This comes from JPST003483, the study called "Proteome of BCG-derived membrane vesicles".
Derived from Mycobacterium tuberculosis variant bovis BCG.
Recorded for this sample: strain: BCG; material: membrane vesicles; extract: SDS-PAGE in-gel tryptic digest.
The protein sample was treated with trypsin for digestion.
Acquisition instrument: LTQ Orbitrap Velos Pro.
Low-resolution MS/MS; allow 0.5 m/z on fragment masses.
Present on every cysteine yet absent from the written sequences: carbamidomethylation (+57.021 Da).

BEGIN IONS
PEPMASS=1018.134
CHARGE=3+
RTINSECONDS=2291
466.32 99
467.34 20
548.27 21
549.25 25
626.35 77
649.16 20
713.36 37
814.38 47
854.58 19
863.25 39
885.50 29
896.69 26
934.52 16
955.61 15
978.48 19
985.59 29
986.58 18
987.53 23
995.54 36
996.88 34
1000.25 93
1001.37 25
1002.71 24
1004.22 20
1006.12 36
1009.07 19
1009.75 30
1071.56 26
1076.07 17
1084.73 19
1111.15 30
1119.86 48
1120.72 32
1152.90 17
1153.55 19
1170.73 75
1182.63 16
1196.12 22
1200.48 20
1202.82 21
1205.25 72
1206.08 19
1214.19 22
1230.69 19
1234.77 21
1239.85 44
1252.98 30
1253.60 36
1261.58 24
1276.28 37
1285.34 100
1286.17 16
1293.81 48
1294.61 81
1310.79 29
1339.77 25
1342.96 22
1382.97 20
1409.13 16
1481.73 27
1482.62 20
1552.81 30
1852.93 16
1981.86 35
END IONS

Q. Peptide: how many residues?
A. Its length is 27 residues.

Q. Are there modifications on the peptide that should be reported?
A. Nope.

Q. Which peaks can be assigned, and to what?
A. 466.32 (y4), 626.35 (y5 +C), 713.36 (y6 +S), 814.38 (y7 +T), 885.50 (y8 +A), 1071.56 (y9 +W), 1200.48 (y10 +E), 896.69 (y16²⁺), 1152.90 (y20²⁺), 1202.82 (y21²⁺ +V), 1252.98 (y22²⁺ +T), 548.27 (b5), 978.48 (b9), 1261.58 (b11 +PW), 1481.73 (b13 +GY), 1852.93 (b17), 1981.86 (b18 +E), 1084.73 (b19²⁺ +W), 1119.86 (b20²⁺ +A), 1170.73 (b21²⁺ +T), 1214.19 (b22²⁺ +S), 1182.63 (y10-H2O), 1111.15 (b20-H2O²⁺), 1205.25 (b22-H2O²⁺), 1285.34 (b23-H2O²⁺), 1293.81 (b23²⁺ or y23-H2O²⁺), 1342.96 (b24²⁺ or y24-H2O²⁺), 467.34 (y4 M+1), 1482.62 (b13 M+1)

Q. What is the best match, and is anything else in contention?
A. YGEVVTVDDPWGYGNSLEWATSCPPPR, probability 0.99